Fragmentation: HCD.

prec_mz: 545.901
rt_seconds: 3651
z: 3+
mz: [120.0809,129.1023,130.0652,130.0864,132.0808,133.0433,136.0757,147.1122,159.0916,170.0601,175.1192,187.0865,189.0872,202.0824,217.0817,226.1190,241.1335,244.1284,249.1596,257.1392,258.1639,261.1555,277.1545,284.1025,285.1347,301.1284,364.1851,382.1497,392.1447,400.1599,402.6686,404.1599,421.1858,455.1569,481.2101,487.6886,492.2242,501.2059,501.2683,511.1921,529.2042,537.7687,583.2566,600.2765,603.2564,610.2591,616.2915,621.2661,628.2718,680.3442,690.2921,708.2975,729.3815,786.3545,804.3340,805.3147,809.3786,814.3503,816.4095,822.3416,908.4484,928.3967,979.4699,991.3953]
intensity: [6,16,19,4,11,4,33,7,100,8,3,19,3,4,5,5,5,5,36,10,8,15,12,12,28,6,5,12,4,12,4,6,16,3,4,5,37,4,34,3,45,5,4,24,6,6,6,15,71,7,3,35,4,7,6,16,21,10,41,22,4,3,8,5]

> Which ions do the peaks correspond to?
[(120.0809, "imm F"), (129.1023, "y1-H2O+"), (130.0864, "y1-NH3+"), (133.0433, "imm C(cam)"), (147.1122, "y1+"), (159.0916, "imm W"), (189.0872, "internal SE-CO"), (202.0824, "internal NS"), (217.0817, "internal SE"), (244.1284, "y2-NH3+"), (257.1392, "a2+"), (261.1555, "y2+"), (285.1347, "b2+"), (301.1284, "internal WN"), (382.1497, "b3-H2O+"), (392.1447, "internal FDE"), (400.1599, "b3+"), (402.6686, "y7-H2O++"), (404.1599, "y3-NH3+"), (421.1858, "y3+"), (492.2242, "y4+"), (501.2059, "a4+"), (511.1921, "b4-H2O+"), (529.2042, "b4+"), (600.2765, "a5+"), (603.2564, "y5-H2O+"), (610.2591, "b5-H2O+"), (621.2661, "y5+"), (628.2718, "b5+"), (690.2921, "y6-H2O+"), (708.2975, "y6+"), (786.3545, "a6+"), (804.3340, "y7-H2O+"), (805.3147, "y7-NH3+"), (814.3503, "b6+"), (822.3416, "y7+"), (928.3967, "b7+"), (991.3953, "y8-NH3+")]

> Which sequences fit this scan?
HFDEVWNSEAC(cam)NK, very high